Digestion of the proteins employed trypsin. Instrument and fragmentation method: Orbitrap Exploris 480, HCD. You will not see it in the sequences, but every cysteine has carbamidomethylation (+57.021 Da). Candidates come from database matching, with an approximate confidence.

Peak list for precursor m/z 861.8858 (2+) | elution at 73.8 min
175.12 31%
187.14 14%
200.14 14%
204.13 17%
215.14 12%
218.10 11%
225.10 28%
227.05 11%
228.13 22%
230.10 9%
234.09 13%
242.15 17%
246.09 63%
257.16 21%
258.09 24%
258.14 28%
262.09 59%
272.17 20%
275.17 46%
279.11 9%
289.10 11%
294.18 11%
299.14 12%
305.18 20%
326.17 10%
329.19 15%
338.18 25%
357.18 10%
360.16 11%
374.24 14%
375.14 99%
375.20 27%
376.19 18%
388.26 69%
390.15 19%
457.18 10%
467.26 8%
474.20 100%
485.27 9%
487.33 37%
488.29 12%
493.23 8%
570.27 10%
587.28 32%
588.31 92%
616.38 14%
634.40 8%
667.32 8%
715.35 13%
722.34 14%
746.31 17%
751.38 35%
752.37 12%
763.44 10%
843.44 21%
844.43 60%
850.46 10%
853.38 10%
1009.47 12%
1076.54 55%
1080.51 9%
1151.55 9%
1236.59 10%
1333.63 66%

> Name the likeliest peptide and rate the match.
1. TCQPCPEVYPWTGK | high

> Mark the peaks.
204.13 = y2 | 305.18 = y3 | 588.31 = y5 | 751.38 = y6 | 1076.54 = y9 | 1333.63 = y11 | 667.32 = y11++ | 262.09 = b2 | 390.15 = b3 | 722.34 = y12-H2O++ | 234.09 = a2 | 853.38 = p-NH3++ | 326.17 = internal-PEV

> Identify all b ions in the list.
b2 and b3.

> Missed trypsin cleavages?
None present.

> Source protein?
Chitin-binding type-2 domain-containing protein (A0A8R2QW70), residues 1491 to 1504; number of other genes with the same peptide: 2.

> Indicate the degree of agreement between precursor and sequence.
With a calculated m/z of 861.8844, the error comes to +1.7 ppm.